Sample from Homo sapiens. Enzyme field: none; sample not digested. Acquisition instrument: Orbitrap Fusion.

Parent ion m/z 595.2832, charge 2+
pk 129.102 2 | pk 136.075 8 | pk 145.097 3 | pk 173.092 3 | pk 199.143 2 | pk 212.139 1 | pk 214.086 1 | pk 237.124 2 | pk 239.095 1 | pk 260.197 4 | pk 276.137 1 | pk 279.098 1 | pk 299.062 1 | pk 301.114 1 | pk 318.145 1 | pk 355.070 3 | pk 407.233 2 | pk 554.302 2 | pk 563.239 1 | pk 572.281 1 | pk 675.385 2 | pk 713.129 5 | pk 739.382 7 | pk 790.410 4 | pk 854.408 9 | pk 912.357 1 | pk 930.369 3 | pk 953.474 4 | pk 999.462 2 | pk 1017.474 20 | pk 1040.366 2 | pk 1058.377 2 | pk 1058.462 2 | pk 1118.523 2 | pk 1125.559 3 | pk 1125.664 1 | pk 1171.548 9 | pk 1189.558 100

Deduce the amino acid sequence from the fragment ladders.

Precursor (2+) at m/z 595.2832: neutral mass 1188.552 Da.

y fragments, read from the C-terminus, starting with one water and one proton (19.018):
y2 260.197: +241.179 = a gap that may be K + L/I (this step gives no order)
y3 407.233: +147.036 = M(+15.99)
y4 554.302: +147.069 = F
y6 739.382: +185.080 = a gap that may be A + N, or G + Q (this step gives no order)
y7 854.408: +115.026 = D
y8 1017.474: +163.066 = Y
y9 1118.523: +101.049 = T
The gap from the last y ion to the whole peptide (MH+) is 71.04, which corresponds to A

b series | from N-terminus | start H+ (1.007):
b2 173.092: +172.085 = a gap that may be A + T (this step gives no order)
b(n) 930.369: +757.277 = a gap, not read here
b(n) 1058.462: +128.093 = K
Gap between the last b ion and the whole peptide (MH+, less water): 113.09 = L/I

The steps fix ATYD<185.080>FM(+15.99)KL, where a mass stands for residues that they leave open. Mass does not tell L from I, so L stands for either.

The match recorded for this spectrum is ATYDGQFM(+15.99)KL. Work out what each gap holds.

- GQ: calculated 185.080, observed 185.080
The whole peptide comes to 1188.549 Da, against 1188.552 measured.

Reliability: firm
What each peak is: 1189.558 = parent | 1017.474 = y8 | 854.408 = y7 | 136.075 = immonium Y | 739.382 = y6 | 953.474 = y8-64 | 790.410 = y7-64 | 260.197 = y2 | 173.092 = b2 | 145.097 = a2 | 930.369 = b8 | 554.302 = y4 | 407.233 = y3 | 1058.462 = b9 | 675.385 = y6-64 | 999.462 = y8-18 | 1118.523 = y9 | 318.145 = b3-18 | 301.114 = internal DGQ | 912.357 = b8-18